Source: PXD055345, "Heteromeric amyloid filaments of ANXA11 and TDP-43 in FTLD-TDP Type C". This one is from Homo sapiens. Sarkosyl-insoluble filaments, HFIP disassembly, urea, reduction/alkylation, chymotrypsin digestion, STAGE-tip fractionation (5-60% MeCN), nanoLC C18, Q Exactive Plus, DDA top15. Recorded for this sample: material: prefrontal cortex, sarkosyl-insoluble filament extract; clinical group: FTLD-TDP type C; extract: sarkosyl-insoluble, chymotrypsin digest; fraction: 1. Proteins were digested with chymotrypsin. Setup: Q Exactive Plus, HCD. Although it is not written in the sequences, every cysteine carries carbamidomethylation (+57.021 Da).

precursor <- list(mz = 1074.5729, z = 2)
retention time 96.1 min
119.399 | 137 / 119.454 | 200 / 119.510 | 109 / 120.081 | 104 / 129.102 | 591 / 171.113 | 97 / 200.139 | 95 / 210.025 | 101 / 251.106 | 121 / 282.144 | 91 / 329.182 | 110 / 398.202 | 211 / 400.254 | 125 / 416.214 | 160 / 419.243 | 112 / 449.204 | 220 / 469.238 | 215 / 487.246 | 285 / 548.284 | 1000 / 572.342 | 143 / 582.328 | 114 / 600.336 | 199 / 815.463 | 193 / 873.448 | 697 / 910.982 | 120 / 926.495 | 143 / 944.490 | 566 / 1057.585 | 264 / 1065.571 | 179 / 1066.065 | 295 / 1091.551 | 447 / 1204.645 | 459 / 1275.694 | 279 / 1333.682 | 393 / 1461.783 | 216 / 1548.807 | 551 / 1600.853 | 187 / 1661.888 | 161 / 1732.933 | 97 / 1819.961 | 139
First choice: (ac)-SAKSAISKEIFAPLDERML
Estimated confidence: confident
Competing matches: n/a
Modifications: acetylation on the N-terminus; Elemental formula: C95H158N24O30S; Bonds covered: 11 of 18; Neutral mass: 2147.131 Da; Order not shown by the fragments: S1-K3, E9-I10, P13-D15, R17-L19
Interpreted peaks:
- imm F, 120.08
- int. AK, 200.14
- b3, 329.18
- b4-H2O, 398.20
- int. KSAI, 400.25
- b4, 416.21
- y3, 419.24
- b5-H2O, 469.24
- b5, 487.25
- y4, 548.28
- a6, 572.34
- b6-H2O, 582.33
- b6, 600.34
- b8, 815.46
- y7, 873.45
- b9-H2O, 926.50
- b10, 1057.59
- precursor-H2O 2+, 1065.57
- precursor-NH3 2+, 1066.07
- y9, 1091.55
- b11, 1204.65
- b12, 1275.69
- y11, 1333.68
- y12, 1461.78
- y13, 1548.81
- b15, 1600.85
- y14, 1661.89
- y15, 1732.93
- y16, 1819.96